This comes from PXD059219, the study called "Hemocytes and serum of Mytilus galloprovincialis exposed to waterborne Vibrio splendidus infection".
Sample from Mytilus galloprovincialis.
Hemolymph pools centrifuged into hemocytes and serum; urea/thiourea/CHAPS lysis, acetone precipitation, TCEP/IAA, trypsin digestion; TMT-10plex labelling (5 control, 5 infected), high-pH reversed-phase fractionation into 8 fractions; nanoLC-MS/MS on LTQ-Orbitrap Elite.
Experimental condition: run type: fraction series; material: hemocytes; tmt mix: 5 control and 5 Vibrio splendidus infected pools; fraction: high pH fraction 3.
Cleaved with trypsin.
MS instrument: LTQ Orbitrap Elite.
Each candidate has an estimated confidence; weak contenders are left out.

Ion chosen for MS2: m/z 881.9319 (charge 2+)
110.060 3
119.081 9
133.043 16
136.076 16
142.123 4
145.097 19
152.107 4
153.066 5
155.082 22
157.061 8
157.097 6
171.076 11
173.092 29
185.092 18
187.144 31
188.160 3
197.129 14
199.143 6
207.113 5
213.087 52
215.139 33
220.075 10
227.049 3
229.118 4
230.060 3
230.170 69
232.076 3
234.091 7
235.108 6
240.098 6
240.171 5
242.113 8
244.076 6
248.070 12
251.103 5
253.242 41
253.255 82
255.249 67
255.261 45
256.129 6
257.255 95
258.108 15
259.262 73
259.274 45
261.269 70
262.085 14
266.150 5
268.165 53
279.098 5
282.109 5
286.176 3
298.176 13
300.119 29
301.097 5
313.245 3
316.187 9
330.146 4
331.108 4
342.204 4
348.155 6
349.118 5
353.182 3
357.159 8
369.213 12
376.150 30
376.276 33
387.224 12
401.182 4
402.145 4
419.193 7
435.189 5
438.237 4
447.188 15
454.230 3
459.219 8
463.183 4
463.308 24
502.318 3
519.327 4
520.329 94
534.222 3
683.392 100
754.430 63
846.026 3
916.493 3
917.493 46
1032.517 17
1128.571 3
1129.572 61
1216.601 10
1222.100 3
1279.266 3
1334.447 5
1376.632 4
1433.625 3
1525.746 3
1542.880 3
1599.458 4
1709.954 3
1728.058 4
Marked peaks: 376.276 (y1); 463.308 (y2); 520.329 (y3); 683.392 (y4); 754.430 (y5); 917.493 (y6); 1032.517 (y7); 1129.572 (y8); 1216.601 (y9); 1376.632 (y10); 173.092 (b2); 286.176 (b3); 387.224 (b4); 502.318 (y3-H2O); 155.082 (b2-H2O); 268.165 (b3-H2O); 369.213 (b4-H2O); 145.097 (a2); 282.109 (int SPD-H2O); 298.176 (int TLT-H2O); 300.119 (int SPD); 316.187 (int TLT); 331.108 (int TC[Carbamidomethyl]S-H2O); 349.118 (int TC[Carbamidomethyl]S); 376.150 (int PDY); 447.188 (int PDYA); 463.183 (int SPDY); 133.043 (Imm-C(cam)); 136.076 (Imm-Y); 230.170 (tag ion)
Proposed peptide: ATLTC[Carbamidomethyl]SPDYAYGSK[TMT6plex], high
Mods: carbamidomethylation on C5 and a TMT 6/10/11-plex tag on K14
Formula: C74[13C]4H120N17[15N]O26S
Mass error: +2.6 ppm
Backbone bonds with an ion: 12 of 13
From protein: peptidylprolyl isomerase (MGAL_10B058878, A0A8B6FDL4)
Residues: 123-136
Species: Mytilus galloprovincialis
Observed mass: 1761.849 Da
Stretches of unproven order: A1-T2